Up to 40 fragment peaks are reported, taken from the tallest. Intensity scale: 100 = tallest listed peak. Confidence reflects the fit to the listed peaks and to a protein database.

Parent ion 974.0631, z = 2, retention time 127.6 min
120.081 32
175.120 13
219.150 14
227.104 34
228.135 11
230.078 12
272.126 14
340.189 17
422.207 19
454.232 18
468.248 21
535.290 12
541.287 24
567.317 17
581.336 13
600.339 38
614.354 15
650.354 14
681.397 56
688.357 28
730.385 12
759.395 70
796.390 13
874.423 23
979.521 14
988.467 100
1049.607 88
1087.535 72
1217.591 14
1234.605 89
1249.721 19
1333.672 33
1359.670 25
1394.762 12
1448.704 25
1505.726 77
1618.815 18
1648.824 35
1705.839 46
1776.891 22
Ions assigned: 272.126 (b3+); 468.248 (b5-H2O+); 567.317 (y6-NH3+); 581.336 (b6-H2O+); 681.397 (y7+); 1049.607 (y11+); 1249.721 (y13+)
Peptide: DGVLTLVSLPSAIPN[Ammonia-loss]GAVIK
Posterior probability: 25%

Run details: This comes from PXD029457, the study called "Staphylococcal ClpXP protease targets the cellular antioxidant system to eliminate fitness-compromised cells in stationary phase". Sample: Staphylococcus aureus. 100 µg protein reduced (DTT), alkylated (iodoacetamide), trypsin digested, C18 cleaned; 500 ng on 50 cm PepMap C18 nanoLC, 155 min gradient; Orbitrap Fusion Lumos DDA, HCD, MS1 120k, MS2 30k. Proteolysis: trypsin. Instrument: Orbitrap Fusion Lumos.